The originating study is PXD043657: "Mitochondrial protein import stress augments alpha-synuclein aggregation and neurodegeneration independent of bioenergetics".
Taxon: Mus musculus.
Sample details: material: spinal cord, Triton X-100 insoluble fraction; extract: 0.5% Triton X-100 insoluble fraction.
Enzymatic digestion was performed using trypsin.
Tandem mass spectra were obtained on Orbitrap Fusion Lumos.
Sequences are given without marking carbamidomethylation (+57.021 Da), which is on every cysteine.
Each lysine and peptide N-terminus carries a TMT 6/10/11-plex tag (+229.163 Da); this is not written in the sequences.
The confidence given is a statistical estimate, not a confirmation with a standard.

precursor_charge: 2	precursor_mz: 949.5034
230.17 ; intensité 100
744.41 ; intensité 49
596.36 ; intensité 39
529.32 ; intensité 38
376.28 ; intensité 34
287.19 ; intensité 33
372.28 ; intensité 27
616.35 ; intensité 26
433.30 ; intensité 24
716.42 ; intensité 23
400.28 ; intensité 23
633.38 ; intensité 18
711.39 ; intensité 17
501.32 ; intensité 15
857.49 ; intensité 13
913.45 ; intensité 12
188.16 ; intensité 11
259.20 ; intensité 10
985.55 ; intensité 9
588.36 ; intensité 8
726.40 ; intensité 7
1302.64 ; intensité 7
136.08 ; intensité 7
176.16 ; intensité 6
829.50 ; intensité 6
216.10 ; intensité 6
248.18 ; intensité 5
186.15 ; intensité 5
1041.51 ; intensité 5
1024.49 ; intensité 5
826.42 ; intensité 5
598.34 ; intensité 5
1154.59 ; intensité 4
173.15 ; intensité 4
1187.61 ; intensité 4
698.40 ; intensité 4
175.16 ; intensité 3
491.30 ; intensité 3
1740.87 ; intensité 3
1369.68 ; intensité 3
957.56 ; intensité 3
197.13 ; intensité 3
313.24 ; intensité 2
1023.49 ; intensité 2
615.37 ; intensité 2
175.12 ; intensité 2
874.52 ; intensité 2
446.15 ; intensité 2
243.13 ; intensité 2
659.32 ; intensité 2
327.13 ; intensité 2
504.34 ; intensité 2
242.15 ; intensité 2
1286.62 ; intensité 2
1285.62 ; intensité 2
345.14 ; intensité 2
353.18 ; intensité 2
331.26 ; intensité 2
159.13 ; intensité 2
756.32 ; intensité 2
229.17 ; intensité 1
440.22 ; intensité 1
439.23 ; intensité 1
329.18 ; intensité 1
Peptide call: GLESQIQSDDYGK
ID confidence: 0.99
Modified residues: only the fixed ones
Calculated mass: 1896.9835 Da
Mass error: +4.6 ppm
Bonds covered: 12 of 12
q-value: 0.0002
Species: Mus musculus
Measured neutral mass: 1896.992 Da
Specificity: one end was not made by the enzyme
Stretches of unproven order: none
Peak assignments: 136.08 [imm Y], 216.10 [internal SQ], 230.17 [cleaved tag], 242.15 [internal QI], 243.13 [internal LE], 259.20 [a1], 287.19 [b1], 327.13 [internal ESQ-H2O], 329.18 [internal SQI], 345.14 [internal ESQ], 372.28 [a2], 376.28 [y1], 400.28 [b2], 433.30 [y2], 446.15 [internal QSDD], 501.32 [a3], 529.32 [b3], 588.36 [a4], 596.36 [y3], 598.34 [b4-H2O], 616.35 [b4], 711.39 [y4], 716.42 [a5], 726.40 [b5-H2O], 744.41 [b5], 826.42 [y5], 829.50 [a6], 857.49 [b6], 913.45 [y6], 957.56 [a7], 985.55 [b7], 1023.49 [y7-H2O], 1024.49 [y7-NH3], 1041.51 [y7], 1154.59 [y8], 1187.61 [b9], 1285.62 [b10-NH3], 1286.62 [b10-NH3 M+1], 1302.64 [b10], 1369.68 [y10]